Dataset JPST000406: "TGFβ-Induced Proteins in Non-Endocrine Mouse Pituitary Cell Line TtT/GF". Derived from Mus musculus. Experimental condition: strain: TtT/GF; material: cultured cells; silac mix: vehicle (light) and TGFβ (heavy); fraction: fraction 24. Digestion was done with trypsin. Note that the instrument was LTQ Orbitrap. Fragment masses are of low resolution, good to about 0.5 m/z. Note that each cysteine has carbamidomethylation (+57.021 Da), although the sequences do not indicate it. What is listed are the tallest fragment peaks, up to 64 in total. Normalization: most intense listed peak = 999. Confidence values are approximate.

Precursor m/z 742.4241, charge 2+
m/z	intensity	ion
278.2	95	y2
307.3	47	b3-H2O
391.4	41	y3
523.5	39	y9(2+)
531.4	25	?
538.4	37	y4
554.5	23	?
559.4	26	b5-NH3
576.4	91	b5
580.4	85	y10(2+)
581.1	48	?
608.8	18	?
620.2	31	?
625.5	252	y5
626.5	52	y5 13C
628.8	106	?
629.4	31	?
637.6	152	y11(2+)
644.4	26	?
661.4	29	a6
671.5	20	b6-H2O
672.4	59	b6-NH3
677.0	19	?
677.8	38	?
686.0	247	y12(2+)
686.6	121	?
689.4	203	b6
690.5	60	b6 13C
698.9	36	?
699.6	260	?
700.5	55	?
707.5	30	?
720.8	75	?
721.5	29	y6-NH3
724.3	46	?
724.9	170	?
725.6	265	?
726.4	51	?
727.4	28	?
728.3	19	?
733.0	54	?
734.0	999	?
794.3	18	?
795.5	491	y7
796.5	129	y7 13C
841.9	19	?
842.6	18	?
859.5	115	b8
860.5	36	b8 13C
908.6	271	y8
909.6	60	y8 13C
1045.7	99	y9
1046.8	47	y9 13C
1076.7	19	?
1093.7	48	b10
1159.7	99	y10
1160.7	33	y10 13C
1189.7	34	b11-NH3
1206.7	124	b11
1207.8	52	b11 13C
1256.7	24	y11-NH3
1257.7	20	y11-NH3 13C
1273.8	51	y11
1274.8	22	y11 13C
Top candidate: LPNNHIGISFIPR(+6), very strong
Molecular formula: C62[13C]6H108N20O17 | Matched intensity: 56% | Backbone bonds with an ion: 10 of 12 | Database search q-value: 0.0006 | Taxon: Mus musculus | Precursor neutral mass: 1482.834 Da